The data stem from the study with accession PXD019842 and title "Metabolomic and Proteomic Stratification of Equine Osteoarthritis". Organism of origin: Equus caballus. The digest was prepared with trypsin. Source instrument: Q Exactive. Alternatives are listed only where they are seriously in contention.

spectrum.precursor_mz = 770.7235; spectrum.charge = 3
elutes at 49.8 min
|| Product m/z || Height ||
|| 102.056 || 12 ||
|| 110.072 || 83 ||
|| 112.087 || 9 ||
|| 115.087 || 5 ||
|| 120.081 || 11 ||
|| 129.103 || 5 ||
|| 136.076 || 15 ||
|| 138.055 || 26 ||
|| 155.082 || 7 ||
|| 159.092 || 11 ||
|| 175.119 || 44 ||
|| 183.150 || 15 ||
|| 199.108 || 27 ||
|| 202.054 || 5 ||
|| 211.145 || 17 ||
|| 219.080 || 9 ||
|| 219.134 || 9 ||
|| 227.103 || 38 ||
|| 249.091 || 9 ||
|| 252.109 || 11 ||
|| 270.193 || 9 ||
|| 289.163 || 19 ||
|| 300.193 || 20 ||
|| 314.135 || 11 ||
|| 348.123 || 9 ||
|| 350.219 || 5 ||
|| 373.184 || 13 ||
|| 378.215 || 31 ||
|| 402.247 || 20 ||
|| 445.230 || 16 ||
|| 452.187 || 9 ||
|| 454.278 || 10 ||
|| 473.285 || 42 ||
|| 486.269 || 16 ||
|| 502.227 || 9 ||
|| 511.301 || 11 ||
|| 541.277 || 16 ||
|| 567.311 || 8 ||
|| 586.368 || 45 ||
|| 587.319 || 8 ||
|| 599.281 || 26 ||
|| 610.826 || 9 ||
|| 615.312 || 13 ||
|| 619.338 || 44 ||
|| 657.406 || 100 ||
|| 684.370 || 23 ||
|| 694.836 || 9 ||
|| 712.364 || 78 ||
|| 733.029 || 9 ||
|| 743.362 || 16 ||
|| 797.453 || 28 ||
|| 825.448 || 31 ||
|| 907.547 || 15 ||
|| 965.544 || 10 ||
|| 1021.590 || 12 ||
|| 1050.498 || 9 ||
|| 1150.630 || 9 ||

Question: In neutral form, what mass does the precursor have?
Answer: Using (m/z − 1.00728) × 3, the mass is 2309.149 Da.

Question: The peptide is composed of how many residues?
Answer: Its length is 20 residues.

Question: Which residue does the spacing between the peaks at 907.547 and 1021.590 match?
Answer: The residue mass of asparagine (N) is 114.043, which matches the gap of 114.043.

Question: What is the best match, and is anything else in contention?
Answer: LPESERLPC[Trioxidation]SENHLALALNR (90%)

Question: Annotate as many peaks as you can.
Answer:
immonium E: 102.056
immonium H: 110.072
immonium R-NH3: 112.087
y1: 175.119
a2: 183.150
internal-PE-CO: 199.108
b2: 211.145
internal-PE: 227.103
internal-NH: 252.109
internal-RL: 270.193
y2: 289.163
internal-PES: 314.135
internal-SER: 373.184
y3: 402.247
y8 2+: 454.278
y4: 473.285
internal-SERL: 486.269
internal-ESER: 502.227
y9 2+: 511.301
y10-NH3 2+: 567.311
y5: 586.368
internal-PESER: 599.281
y11-NH3 2+: 610.826
y11 2+: 619.338
y6: 657.406
a6: 684.370
y12 2+: 694.836
b6: 712.364
y19 3+: 733.029
y13 2+: 743.362
a7: 797.453
b7: 825.448
y8: 907.547
y9: 1021.590
y10: 1150.630